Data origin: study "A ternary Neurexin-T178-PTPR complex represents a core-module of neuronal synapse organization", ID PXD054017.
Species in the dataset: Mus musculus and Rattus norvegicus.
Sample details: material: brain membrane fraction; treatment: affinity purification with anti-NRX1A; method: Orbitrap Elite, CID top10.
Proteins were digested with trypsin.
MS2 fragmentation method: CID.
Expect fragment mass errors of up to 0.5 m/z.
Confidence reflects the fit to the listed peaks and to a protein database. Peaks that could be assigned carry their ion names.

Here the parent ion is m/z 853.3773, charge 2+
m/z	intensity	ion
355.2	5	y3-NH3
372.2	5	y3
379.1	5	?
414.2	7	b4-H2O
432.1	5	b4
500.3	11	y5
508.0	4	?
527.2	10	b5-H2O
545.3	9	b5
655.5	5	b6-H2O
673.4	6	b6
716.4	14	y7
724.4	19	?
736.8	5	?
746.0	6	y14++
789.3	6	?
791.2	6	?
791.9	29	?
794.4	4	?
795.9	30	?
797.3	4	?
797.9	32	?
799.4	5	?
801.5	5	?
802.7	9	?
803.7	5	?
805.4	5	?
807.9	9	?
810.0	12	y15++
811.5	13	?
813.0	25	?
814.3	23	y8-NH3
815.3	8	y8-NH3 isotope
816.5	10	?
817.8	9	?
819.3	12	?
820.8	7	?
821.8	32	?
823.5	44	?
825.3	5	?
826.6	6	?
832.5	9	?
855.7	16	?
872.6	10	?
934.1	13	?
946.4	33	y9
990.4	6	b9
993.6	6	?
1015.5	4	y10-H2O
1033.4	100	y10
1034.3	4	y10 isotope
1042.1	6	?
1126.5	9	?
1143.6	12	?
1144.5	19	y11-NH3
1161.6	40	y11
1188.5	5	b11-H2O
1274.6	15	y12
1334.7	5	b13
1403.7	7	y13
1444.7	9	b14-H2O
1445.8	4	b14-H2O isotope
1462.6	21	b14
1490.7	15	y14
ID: SQSELQSDDSEGAQPK, secure
Formula: C67H108N20O32; Monoisotopic mass: 1704.7439 Da; Intensity explained: 49%; Cleavages seen: 11 of 15; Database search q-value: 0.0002; Taxon: Mus musculus; Precursor neutral mass: 1704.740 Da